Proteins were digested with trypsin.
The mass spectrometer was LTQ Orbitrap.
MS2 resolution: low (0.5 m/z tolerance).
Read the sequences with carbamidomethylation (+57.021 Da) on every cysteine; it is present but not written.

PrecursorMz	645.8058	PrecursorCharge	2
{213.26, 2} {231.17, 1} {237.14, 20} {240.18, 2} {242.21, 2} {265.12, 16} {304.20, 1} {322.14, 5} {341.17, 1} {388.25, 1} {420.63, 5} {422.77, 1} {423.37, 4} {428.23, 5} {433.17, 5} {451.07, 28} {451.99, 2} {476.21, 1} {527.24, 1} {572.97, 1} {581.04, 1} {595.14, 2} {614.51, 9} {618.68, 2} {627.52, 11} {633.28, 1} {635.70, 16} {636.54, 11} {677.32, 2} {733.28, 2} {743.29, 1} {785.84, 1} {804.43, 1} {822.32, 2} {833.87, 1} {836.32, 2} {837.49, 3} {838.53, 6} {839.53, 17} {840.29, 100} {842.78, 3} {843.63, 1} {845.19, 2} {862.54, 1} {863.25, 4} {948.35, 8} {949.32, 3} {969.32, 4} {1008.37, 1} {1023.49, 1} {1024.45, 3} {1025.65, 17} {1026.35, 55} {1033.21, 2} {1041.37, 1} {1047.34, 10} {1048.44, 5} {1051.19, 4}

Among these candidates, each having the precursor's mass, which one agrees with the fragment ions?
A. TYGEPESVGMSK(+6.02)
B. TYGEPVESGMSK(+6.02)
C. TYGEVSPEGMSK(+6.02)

A
How many b and y ions does each candidate match? 16 for A, 13 for B and 12 for C.

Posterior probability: 99%
What each peak is: 428.23 -> y4, 614.51 -> y6, 840.29 -> y8, 420.63 -> y8^2+, 969.32 -> y9, 1026.35 -> y10, 595.14 -> y11^2+, 265.12 -> b2, 322.14 -> b3, 451.07 -> b4, 863.25 -> b8, 1051.19 -> b10, 433.17 -> b4-H2O, 237.14 -> a2, 451.99 -> b4 isotope